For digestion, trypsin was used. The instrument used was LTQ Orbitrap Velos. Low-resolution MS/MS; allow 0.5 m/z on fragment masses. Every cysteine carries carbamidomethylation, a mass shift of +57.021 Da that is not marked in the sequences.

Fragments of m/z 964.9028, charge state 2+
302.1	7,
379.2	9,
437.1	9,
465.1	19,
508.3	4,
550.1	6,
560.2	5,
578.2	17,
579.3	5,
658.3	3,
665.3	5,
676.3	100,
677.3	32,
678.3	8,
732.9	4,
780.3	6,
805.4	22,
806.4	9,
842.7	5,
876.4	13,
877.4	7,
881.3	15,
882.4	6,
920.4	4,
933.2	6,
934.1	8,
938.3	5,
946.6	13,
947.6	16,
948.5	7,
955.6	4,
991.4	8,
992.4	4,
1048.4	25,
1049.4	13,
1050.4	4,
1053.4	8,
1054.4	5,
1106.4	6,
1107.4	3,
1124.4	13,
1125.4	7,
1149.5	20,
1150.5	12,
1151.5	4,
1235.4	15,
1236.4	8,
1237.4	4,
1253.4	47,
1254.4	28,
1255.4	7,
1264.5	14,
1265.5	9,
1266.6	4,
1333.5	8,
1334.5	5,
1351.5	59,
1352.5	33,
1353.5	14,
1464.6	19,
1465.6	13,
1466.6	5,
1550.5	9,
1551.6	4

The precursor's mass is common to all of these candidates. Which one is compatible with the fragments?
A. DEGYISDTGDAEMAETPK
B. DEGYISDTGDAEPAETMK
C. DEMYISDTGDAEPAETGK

DEGYISDTGDAEPAETMK (B).

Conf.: confident, 99%
Peaks accounted for: 379.2 [y(3)]; 508.3 [y(4)]; 676.3 [y(6)]; 805.4 [y(7)]; 876.4 [y(8)]; 991.4 [y(9)]; 1048.4 [y(10)]; 1149.5 [y(11)]; 1264.5 [y(12)]; 1351.5 [y(13)]; 1464.6 [y(14)]; 732.9 [y(14)++]; 302.1 [b(3)]; 465.1 [b(4)]; 578.2 [b(5)]; 665.3 [b(6)]; 780.3 [b(7)]; 881.3 [b(8)]; 938.3 [b(9)]; 1053.4 [b(10)]; 1124.4 [b(11)]; 1253.4 [b(12)]; 1550.5 [b(15)]; 658.3 [y(6)-H2O]; 560.2 [b(5)-H2O]; 920.4 [b(9)-H2O]; 1106.4 [b(11)-H2O]; 1235.4 [b(12)-H2O]; 437.1 [a(4)]; 550.1 [a(5)]; 1333.5 [y(13)-H2O or b(13)-NH3]; 677.3 [y(6) isotope]; 806.4 [y(7) isotope]; 877.4 [y(8) isotope]; 882.4 [b(8) isotope]; 992.4 [y(9) isotope]; 1049.4 [y(10) isotope]; 1054.4 [b(10) isotope]; 1107.4 [b(11)-H2O isotope]; 1125.4 [b(11) isotope]; 1150.5 [y(11) isotope]; 1236.4 [b(12)-H2O isotope]; 1254.4 [b(12) isotope]; 1265.5 [y(12) isotope]; 1352.5 [y(13) isotope]; 1465.6 [y(14) isotope]; 1551.6 [b(15) isotope]